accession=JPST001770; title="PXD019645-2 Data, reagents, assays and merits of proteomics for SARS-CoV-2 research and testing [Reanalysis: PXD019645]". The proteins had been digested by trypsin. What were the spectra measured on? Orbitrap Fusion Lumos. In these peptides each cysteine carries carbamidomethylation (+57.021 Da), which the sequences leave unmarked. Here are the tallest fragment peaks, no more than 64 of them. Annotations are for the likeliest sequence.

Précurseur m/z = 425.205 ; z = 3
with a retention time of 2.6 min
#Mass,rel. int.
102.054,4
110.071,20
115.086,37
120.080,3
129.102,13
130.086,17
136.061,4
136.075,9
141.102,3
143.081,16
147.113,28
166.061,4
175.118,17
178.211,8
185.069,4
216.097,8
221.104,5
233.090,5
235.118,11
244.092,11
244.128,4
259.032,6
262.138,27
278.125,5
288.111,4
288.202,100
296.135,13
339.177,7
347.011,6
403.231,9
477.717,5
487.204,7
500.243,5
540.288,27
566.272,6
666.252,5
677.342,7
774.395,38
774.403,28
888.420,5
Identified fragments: 102.054: immonium E, 110.071: immonium H, 115.086: a2, 143.081: b2, 175.118: y1, 216.097: int. NE-CO, 235.118: int. PH, 244.092: int. NE, 262.138: y4-NH3(2+), 288.202: y2, 339.177: y5(2+), 403.231: y3, 487.204: int. PHHD, 500.243: y8-H2O(2+), 540.288: y4, 566.272: y9(2+), 677.342: y5, 774.403: y6
Best match: AANENPHHDIR, 99%
Calculated monoisotopic mass: 1272.5959 Da; Explained intensity: 64%; Bonds covered: 7 of 10; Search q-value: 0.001; Precursor neutral mass: 1272.593 Da